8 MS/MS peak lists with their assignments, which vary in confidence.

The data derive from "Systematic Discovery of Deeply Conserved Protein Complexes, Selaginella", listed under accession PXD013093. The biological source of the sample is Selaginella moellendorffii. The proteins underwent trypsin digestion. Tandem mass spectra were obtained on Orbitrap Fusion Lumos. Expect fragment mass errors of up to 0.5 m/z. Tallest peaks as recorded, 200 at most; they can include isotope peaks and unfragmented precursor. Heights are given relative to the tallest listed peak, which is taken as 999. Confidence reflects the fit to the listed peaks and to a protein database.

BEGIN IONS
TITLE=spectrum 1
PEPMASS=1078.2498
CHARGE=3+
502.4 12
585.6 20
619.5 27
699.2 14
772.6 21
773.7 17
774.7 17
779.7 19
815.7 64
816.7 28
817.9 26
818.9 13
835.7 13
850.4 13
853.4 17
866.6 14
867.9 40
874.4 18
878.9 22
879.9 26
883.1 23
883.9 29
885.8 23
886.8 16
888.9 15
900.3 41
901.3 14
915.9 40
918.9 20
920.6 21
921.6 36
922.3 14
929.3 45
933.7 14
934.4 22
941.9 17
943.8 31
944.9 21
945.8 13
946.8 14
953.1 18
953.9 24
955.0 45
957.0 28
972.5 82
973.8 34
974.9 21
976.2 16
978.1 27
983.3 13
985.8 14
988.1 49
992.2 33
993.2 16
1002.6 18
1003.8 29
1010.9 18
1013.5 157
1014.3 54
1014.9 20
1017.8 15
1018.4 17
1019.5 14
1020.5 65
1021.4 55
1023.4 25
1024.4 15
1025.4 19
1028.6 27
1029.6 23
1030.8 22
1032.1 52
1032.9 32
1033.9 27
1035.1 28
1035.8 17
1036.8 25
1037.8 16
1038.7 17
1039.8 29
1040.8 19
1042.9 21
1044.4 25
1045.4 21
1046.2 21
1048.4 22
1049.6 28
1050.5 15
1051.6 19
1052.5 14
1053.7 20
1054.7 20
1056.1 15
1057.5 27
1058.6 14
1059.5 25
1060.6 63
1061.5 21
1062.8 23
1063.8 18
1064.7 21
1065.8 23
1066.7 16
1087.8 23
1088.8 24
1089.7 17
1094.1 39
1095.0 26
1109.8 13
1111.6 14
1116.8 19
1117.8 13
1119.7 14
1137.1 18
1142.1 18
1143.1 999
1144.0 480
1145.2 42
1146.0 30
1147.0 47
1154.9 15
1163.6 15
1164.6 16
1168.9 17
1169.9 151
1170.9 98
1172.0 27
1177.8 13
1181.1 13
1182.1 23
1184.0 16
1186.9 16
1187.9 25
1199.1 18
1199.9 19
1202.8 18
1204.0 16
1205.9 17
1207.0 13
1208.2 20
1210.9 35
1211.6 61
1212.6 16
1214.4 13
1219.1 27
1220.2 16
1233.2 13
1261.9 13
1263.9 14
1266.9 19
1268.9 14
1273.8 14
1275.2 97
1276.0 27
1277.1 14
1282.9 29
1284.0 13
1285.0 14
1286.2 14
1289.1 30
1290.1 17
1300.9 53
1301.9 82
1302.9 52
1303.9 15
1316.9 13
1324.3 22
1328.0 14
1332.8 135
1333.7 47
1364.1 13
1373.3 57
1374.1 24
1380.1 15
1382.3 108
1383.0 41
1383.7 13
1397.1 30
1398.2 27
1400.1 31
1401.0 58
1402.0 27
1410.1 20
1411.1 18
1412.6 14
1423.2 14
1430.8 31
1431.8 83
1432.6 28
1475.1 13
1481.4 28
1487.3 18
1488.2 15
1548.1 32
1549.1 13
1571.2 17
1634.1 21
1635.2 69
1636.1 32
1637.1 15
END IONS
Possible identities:
#1 TAVVVVDKEEQEFTFLN(+0.98)LPEKPVPSFLR - weak
#2 TAVVVVDKEEQ(+0.98)EFTFLNLPEKPVPSFLR - very weak
Localization is not certain.
Peak identities for the first candidate:
| m/z | ion |
|---|---|
| 1169.9 | y10 |
| 1170.9 | y10 iso1 |
| 1275.2 | y21²⁺ |
| 1332.8 | y22²⁺ |
| 1382.3 | y23²⁺ |
| 1431.8 | y24²⁺ |

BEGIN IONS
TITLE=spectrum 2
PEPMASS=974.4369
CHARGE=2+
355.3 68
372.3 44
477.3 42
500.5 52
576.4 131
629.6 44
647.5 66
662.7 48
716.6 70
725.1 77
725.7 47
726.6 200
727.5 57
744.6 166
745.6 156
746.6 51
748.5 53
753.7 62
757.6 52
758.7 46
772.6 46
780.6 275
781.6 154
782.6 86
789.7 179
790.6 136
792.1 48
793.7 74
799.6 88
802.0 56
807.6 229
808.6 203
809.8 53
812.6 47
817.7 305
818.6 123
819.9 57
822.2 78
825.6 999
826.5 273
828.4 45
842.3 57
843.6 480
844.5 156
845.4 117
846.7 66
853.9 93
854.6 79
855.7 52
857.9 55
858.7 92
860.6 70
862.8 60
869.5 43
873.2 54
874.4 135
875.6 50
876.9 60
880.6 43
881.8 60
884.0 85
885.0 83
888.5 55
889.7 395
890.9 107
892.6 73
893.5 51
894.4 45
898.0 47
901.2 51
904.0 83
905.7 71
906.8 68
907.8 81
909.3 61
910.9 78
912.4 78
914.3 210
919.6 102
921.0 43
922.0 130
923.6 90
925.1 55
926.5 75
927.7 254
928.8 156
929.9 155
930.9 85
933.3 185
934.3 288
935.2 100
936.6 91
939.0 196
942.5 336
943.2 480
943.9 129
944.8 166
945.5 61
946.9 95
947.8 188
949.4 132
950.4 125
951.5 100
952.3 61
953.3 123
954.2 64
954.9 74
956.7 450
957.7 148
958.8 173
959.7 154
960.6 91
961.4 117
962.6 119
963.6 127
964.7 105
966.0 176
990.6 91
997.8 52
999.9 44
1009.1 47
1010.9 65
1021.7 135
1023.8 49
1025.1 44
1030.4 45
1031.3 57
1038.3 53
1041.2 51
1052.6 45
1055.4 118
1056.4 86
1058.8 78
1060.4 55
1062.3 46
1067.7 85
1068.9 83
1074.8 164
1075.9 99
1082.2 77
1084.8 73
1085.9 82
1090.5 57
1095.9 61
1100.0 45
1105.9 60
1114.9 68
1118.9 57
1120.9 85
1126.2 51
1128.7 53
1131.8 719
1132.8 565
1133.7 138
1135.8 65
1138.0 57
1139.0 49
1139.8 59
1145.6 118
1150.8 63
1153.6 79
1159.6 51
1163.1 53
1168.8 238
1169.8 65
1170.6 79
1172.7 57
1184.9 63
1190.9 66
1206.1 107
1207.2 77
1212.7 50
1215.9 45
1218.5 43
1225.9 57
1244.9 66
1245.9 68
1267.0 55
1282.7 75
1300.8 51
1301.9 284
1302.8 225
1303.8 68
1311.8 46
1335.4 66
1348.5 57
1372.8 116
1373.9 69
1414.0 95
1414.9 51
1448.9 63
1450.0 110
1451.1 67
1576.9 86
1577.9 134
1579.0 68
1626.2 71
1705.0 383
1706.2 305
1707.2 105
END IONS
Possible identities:
#1 AVAEEM(+15.99)GLGFM(+31.99)GMGFQPK - moderate
#2 AVAEEM(+15.99)GLGFMGM(+31.99)GFQPK - very weak
Localization is not certain.
Peak identities for the first candidate:
| m/z | ion |
|---|---|
| 500.5 | b5 |
| 576.4 | y5 |
| 647.5 | b6 |
| 789.7 | y14²⁺ or a8 |
| 799.6 | b8-H2O |
| 817.7 | b8 |
| 818.6 | b8 iso1 |
| 889.7 | y16²⁺ |
| 927.7 | y8 |
| 928.8 | y8 iso1 |
| 1021.7 | b10 |
| 1074.8 | y9 |
| 1075.9 | y9 iso1 |
| 1131.8 | y10 |
| 1132.8 | y10 iso1 |
| 1244.9 | y11 |
| 1301.9 | y12 |
| 1302.8 | y12 iso1 |
| 1372.8 | b13 |
| 1373.9 | b13 iso1 |
| 1448.9 | y13 |
| 1576.9 | b15 |
| 1577.9 | y14 |
| 1579.0 | y14 iso1 |
| 1705.0 | b16 |
| 1706.2 | b16 iso1 |

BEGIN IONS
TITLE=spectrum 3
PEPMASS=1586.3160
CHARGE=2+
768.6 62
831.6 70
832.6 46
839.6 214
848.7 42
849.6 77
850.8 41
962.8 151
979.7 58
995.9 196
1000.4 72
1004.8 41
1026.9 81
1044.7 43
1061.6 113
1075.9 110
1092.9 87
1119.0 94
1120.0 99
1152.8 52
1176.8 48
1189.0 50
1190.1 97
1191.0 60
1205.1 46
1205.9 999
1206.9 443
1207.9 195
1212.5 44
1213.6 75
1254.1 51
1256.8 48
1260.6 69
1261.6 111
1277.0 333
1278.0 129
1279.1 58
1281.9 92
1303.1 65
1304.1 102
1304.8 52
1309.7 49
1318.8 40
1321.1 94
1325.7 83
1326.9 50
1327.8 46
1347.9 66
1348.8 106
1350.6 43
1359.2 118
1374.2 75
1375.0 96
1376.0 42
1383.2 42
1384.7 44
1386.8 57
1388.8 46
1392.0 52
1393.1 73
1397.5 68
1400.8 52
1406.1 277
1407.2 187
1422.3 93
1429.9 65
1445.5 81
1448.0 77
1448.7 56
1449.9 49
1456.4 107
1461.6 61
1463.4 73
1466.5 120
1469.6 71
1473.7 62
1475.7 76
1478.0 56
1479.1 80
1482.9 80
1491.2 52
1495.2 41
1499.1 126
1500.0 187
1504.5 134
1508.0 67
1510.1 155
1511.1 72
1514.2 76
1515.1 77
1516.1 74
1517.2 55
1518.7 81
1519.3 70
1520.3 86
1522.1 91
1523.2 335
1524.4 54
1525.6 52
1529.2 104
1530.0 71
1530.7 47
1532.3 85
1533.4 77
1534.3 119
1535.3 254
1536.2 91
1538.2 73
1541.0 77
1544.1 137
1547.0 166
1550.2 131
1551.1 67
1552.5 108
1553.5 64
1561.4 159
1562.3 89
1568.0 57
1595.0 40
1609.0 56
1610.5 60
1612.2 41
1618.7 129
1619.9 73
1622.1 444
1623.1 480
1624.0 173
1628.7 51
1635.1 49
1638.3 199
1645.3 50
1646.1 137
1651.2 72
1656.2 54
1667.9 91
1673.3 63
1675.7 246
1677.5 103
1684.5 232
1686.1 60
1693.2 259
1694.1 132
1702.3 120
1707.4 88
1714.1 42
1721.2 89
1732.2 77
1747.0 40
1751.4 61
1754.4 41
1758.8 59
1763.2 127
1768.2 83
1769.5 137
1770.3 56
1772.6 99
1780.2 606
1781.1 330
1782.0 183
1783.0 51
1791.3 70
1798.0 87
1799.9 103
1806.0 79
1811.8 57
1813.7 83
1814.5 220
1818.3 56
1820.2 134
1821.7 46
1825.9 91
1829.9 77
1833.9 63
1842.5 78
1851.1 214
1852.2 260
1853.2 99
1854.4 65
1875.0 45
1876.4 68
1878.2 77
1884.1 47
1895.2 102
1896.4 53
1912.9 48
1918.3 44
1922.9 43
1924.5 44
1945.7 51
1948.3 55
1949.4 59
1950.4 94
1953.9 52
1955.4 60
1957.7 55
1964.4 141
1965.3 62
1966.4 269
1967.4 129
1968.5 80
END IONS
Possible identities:
#1 QIFNVTYLLDLASASEEAPIGVAYGSATNR via the M+1 peak - moderate
Peak identities:
| m/z | ion |
|---|---|
| 768.6 | y7 |
| 839.6 | y8 |
| 848.7 | b7-H2O |
| 849.6 | b7-NH3 |
| 850.8 | b7-NH3 iso1 |
| 962.8 | b8-NH3 |
| 979.7 | b8 |
| 995.9 | y10 |
| 1075.9 | b9-NH3 |
| 1092.9 | b9 |
| 1190.1 | b10-H2O |
| 1205.9 | y12 |
| 1206.9 | y12 iso1 |
| 1277.0 | y13 |
| 1278.0 | y13 iso1 |
| 1303.1 | b11-H2O |
| 1321.1 | b11 |
| 1375.0 | b12-NH3 |
| 1376.0 | b12-NH3 iso1 |
| 1406.1 | y14 |
| 1407.2 | y14 iso1 |
| 1479.1 | b13 |
| 1522.1 | a14 or y29²⁺ |
| 1550.2 | b14 |
| 1551.1 | b14 iso1 |
| 1622.1 | y16 |
| 1623.1 | y16 iso1 |
| 1693.2 | y17 |
| 1694.1 | y17 iso1 |
| 1780.2 | y18 |
| 1781.1 | y18 iso1 |
| 1851.1 | y19 |
| 1852.2 | y19 iso1 |
| 1878.2 | b17-NH3 |
| 1895.2 | b17 |
| 1948.3 | b18-H2O |
| 1949.4 | b18-H2O iso1 |
| 1964.4 | y20 |
| 1965.3 | y20 iso1 |
| 1966.4 | b18 |
| 1967.4 | b18 iso1 |

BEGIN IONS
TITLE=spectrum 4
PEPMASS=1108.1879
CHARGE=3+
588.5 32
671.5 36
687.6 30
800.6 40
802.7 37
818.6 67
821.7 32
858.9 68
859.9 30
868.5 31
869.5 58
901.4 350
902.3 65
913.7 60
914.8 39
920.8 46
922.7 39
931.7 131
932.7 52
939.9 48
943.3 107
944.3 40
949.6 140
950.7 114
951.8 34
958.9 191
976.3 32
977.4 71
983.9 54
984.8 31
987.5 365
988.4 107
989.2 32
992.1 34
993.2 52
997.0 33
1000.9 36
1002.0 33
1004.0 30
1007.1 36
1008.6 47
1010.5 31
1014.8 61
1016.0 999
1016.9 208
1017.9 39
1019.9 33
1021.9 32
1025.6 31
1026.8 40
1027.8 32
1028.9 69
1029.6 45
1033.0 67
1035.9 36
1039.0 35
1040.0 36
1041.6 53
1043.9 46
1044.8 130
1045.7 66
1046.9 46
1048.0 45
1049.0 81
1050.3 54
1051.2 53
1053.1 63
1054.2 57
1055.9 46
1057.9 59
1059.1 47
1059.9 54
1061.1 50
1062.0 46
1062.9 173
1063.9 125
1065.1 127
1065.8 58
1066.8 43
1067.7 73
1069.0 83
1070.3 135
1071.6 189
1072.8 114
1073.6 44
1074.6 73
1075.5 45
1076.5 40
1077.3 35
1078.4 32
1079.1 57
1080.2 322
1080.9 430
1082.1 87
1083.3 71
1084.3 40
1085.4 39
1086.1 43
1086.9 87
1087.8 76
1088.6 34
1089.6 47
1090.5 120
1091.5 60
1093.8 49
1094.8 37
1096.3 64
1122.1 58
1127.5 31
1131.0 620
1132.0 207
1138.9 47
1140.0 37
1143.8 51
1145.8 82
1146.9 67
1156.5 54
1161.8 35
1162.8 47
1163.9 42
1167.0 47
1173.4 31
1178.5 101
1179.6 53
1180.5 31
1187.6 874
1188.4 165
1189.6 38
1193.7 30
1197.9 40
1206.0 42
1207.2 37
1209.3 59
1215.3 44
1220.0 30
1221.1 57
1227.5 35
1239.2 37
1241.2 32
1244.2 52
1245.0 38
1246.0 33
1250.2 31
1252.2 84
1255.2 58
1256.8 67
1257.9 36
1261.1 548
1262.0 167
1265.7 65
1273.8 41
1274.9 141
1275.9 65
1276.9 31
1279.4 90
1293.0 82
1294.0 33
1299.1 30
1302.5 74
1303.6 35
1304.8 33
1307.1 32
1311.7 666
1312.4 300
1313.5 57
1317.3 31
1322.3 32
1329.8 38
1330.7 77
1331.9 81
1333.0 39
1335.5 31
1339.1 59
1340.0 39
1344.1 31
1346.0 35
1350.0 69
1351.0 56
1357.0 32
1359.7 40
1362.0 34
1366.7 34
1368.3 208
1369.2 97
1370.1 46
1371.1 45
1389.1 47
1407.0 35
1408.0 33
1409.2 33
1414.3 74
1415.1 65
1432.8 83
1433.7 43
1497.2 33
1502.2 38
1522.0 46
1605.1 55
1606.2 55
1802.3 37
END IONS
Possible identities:
#1 ISEEEITFLTEGGDPYSDEAAQALM(+15.99)HPN(+0.98)LK - weak
#2 ISEEEITFLTEGGDPYSDEAAQ(+0.98)ALM(+15.99)HPNLK - very weak
Localization is not certain.
Peak identities for the first candidate:
| m/z | ion |
|---|---|
| 869.5 | y7 |
| 901.4 | y16²⁺ |
| 949.6 | b8 or y26-H2O³⁺ |
| 958.9 | y17²⁺ |
| 987.5 | y18²⁺ |
| 1016.0 | y19²⁺ |
| 1071.6 | y20-H2O²⁺ |
| 1080.9 | y20²⁺ |
| 1131.0 | y21²⁺ |
| 1178.5 | y22-H2O²⁺ |
| 1187.6 | y22²⁺ |
| 1252.2 | y23-H2O²⁺ |
| 1261.1 | y23²⁺ |
| 1311.7 | y24²⁺ |
| 1368.3 | y25²⁺ |
| 1432.8 | y26²⁺ |

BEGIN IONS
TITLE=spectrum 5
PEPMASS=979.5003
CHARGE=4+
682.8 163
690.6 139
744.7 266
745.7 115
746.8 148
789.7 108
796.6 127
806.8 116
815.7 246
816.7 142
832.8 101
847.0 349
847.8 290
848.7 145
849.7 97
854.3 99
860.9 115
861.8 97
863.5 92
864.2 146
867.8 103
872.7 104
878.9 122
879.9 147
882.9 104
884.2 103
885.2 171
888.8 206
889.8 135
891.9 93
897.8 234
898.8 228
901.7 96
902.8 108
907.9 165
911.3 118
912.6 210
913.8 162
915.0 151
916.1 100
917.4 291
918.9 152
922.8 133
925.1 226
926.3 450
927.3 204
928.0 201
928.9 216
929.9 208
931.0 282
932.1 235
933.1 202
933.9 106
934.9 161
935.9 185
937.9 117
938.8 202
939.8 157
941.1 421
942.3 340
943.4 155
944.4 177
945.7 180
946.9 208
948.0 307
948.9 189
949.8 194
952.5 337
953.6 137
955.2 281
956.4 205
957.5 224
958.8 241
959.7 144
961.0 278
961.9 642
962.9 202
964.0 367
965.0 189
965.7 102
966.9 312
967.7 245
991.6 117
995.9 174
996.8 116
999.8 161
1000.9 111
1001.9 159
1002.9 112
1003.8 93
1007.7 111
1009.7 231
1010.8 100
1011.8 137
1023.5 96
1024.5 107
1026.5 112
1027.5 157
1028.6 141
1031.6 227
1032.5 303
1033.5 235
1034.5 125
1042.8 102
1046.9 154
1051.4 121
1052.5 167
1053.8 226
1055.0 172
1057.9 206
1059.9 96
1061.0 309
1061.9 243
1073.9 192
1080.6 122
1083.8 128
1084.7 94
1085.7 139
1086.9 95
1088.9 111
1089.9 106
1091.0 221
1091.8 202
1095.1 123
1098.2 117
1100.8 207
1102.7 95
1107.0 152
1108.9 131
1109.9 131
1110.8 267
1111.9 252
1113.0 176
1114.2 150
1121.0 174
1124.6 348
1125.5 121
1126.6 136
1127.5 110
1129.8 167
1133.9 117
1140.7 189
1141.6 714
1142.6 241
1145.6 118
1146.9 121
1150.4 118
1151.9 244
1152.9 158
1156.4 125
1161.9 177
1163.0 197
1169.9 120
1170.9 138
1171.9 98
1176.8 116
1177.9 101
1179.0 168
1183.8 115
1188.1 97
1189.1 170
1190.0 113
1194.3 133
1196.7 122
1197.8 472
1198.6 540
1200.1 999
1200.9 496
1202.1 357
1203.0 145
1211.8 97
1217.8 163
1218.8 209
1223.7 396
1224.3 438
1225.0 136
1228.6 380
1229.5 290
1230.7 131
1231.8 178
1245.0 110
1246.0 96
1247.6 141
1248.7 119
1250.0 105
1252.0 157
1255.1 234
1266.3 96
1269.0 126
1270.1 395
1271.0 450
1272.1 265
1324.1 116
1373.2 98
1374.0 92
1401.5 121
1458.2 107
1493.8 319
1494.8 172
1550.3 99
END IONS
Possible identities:
#1 TPGHPEN(+0.98)FETPGVEVTTGPLGQGVGNAVGLALAEANLAAR via the M+2 peak - very weak
#2 TPGHPENFETPGVEVTTGPLGQGVGN(+0.98)AVGLALAEANLAAR via the M+2 peak - very weak
Peak identities for the first candidate:
| m/z | ion |
|---|---|
| 926.3 | y20²⁺ or b18²⁺ |
| 1031.6 | b20²⁺ or y22²⁺ |

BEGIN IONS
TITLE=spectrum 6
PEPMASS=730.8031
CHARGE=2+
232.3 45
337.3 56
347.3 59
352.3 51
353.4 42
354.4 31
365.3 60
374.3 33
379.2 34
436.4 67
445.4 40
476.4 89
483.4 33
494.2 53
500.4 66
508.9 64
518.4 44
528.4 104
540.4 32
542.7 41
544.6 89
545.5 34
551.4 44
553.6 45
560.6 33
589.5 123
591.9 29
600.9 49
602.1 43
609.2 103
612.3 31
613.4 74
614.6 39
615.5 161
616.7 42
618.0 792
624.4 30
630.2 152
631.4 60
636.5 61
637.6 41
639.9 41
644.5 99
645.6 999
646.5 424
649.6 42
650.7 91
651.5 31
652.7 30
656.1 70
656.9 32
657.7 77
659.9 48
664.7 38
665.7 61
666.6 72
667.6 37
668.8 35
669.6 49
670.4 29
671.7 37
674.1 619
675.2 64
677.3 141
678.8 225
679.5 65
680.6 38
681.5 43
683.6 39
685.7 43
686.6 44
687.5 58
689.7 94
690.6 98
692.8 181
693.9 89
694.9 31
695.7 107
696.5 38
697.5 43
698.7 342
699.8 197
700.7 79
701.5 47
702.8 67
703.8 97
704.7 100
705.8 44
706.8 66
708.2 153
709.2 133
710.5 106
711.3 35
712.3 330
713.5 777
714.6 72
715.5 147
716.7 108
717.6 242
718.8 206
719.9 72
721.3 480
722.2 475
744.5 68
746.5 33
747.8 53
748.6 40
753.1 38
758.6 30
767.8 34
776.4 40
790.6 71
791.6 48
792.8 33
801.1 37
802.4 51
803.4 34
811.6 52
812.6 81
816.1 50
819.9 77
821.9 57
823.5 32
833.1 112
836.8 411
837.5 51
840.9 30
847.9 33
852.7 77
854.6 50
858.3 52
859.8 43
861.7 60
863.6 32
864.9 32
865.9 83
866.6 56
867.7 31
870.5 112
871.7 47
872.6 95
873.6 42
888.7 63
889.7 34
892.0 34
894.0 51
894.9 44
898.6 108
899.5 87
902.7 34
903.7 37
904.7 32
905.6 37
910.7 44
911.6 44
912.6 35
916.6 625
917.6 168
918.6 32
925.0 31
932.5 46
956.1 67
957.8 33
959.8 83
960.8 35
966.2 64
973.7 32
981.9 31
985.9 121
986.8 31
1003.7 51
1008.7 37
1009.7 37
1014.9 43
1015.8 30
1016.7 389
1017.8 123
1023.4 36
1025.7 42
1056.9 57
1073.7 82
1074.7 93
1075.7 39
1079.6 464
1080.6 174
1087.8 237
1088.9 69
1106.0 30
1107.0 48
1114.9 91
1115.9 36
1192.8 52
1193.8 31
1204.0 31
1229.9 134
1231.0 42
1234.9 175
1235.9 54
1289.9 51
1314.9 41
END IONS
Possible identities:
#1 NGPLYW(+31.99)M(+15.99)DSSDK - strong
Peak identities:
| m/z | ion |
|---|---|
| 436.4 | y4 |
| 528.4 | b5-NH3 |
| 551.4 | y5 |
| 645.6 | y10²⁺ |
| 674.1 | y11²⁺ |
| 698.7 | y6 |
| 699.8 | y6 iso1 |
| 898.6 | y7-H2O |
| 916.6 | y7 |
| 917.6 | y7 iso1 |
| 1025.7 | b8 |
| 1079.6 | y8 |
| 1080.6 | y8 iso1 |

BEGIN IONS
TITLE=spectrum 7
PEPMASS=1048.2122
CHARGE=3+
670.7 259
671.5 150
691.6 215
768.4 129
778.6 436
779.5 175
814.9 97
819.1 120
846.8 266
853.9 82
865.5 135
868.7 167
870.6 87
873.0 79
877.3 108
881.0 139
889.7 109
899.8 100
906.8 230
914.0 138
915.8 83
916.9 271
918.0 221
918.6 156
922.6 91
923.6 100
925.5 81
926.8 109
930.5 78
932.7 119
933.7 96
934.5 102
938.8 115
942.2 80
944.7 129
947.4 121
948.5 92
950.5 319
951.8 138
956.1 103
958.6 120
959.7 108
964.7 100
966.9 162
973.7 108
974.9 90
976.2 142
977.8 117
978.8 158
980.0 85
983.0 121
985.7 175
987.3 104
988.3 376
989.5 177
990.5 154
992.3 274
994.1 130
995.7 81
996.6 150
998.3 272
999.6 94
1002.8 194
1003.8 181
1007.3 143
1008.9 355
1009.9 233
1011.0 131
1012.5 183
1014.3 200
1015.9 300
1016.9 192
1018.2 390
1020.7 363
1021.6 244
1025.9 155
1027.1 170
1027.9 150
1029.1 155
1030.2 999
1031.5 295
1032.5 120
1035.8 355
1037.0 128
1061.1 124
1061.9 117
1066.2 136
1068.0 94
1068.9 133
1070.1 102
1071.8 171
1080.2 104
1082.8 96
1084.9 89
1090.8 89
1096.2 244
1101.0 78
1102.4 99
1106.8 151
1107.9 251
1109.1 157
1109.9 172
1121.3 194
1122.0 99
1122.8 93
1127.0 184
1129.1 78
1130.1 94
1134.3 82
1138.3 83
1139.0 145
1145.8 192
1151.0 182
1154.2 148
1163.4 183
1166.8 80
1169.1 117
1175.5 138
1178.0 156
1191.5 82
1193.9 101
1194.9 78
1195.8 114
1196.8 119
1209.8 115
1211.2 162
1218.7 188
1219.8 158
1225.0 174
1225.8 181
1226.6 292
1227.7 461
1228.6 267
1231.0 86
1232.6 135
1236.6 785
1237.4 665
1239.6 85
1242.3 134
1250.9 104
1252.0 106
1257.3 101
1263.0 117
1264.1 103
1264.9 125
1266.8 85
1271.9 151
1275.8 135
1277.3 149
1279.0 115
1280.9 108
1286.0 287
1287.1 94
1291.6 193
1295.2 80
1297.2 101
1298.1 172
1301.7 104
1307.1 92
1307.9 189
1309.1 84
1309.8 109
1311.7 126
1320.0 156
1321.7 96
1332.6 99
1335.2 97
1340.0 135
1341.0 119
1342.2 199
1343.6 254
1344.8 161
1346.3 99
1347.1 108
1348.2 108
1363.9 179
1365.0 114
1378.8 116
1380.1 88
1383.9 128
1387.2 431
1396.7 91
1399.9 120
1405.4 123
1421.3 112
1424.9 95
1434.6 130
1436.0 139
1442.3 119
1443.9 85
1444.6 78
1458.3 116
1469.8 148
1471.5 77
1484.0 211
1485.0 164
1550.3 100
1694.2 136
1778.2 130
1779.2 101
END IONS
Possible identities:
#1 GVVLSDVPQILEGLEEVGLSSLQSGMDNVR via the M+2 peak - weak
#2 GVVLSDVPQILEGLEEVGLSSLQ(+0.98)SGMDNVR via the M+1 peak - very weak
Deamidation and a 13C precursor both add about 1 Da.
Peak identities for the first candidate:
| m/z | ion |
|---|---|
| 670.7 | b7 |
| 691.6 | y6 |
| 778.6 | y7 |
| 779.5 | y7 iso1 |
| 1008.9 | b10 |
| 1009.9 | b10 iso1 |
| 1018.2 | b20²⁺ |
| 1106.8 | y10 |
| 1193.9 | y11 |
| 1194.9 | y11 iso1 |
| 1236.6 | y23²⁺ |
| 1250.9 | b12 |
| 1286.0 | y24²⁺ |
| 1307.9 | b13 |
| 1363.9 | y13 |
| 1365.0 | y13 iso1 |
| 1387.2 | y26²⁺ |
| 1778.2 | b17 |
| 1779.2 | b17 iso1 |

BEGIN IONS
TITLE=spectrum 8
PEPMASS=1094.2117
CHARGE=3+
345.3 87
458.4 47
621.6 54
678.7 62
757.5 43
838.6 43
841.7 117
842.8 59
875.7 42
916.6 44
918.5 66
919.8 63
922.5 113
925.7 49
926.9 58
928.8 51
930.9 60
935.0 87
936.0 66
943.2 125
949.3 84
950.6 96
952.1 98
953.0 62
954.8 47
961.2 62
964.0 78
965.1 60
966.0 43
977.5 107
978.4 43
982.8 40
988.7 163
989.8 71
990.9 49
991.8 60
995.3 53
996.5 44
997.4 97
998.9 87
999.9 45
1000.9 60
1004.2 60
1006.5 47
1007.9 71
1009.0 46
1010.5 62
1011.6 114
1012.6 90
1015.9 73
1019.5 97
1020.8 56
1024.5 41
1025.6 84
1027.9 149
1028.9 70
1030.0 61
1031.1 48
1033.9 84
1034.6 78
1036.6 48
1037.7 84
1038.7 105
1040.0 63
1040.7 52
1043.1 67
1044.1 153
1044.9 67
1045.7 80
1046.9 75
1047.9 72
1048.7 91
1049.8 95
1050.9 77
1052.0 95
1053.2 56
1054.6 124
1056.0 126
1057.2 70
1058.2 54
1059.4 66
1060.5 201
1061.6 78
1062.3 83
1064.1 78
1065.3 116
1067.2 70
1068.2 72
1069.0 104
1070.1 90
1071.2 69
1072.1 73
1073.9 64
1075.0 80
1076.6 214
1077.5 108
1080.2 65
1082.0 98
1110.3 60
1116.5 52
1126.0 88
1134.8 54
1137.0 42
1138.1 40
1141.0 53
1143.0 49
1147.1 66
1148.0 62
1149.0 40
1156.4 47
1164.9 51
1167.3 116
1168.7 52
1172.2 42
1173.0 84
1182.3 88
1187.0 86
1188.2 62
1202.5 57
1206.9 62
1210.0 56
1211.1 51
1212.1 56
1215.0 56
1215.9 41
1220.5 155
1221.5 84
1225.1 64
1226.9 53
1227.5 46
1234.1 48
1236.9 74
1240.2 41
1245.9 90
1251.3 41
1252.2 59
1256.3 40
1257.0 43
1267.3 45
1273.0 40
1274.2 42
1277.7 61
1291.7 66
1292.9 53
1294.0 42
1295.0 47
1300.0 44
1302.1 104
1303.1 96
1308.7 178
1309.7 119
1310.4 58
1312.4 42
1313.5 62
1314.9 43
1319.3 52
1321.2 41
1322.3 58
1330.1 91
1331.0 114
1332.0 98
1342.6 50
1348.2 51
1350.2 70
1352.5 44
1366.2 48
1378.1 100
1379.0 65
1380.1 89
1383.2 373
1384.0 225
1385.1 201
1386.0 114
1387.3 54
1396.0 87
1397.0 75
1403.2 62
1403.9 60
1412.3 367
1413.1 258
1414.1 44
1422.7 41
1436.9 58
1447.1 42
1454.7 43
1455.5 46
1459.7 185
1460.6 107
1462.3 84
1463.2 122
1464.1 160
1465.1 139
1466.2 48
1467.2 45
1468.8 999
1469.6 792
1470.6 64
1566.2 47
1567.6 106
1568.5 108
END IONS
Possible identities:
#1 GYPIEELAEHSTYLEVAYLLM(+15.99)YGYLPTK via the M+1 peak - very weak
Peak identities:
| m/z | ion |
|---|---|
| 345.3 | y3 |
| 950.6 | y24³⁺ |
| 952.1 | b17²⁺ |
| 977.5 | y16²⁺ |
| 1027.9 | y17²⁺ |
| 1033.9 | b18²⁺ |
| 1220.5 | b21²⁺ |
| 1302.1 | b22²⁺ |
| 1330.1 | b23²⁺ |
| 1567.6 | b27²⁺ |